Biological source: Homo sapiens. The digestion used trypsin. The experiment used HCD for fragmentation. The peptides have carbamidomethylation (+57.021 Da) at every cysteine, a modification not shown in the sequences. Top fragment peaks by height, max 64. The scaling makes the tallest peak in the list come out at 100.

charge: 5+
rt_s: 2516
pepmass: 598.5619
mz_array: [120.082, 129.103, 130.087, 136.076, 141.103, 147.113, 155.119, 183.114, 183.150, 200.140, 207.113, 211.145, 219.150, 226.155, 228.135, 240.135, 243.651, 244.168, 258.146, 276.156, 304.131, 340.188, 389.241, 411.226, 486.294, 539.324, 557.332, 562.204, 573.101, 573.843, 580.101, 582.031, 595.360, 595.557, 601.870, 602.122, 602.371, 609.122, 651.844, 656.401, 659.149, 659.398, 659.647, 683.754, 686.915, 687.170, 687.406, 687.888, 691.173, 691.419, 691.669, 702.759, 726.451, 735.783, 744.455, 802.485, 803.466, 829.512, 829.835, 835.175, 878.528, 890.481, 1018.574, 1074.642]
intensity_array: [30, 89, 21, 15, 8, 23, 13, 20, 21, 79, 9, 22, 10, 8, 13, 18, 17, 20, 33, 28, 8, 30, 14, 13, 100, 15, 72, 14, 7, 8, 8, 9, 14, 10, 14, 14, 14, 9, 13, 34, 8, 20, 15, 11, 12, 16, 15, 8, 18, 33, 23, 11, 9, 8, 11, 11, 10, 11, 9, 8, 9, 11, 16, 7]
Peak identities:
ion	m/z
y1	147.113
y2	276.156
y3	389.241
y4	486.294
y4 2+	243.651
y5	557.332
y6	656.401
y7	803.466
y13 2+	744.455
y15 3+	582.031
y23 3+	878.528
b2	228.135
b12 2+	687.406
b22 3+	835.175
y1-H2O	129.103
y1-NH3	130.087
y2-H2O	258.146
y5-H2O	539.324
a2	200.140
internal-PL-CO	183.150
internal-PL	211.145
internal-PLE	340.188
internal-APLE	411.226
imm(F)	120.082
Candidates, best first:
1) NLKSASRIVFEKKLRIKSSFVAPLEK [99%]
Modifications: none
Theoretical neutral mass: 2987.7648 Da
Error: +2.8 ppm
Matched intensity: 58%
Bonds covered: 12 of 25
Source protein: Pigment epithelium-derived factor (SERPINF1, P36955)
Position in protein: 135-160
Order not shown by the fragments: N1-L2, S4-E11, L14-S19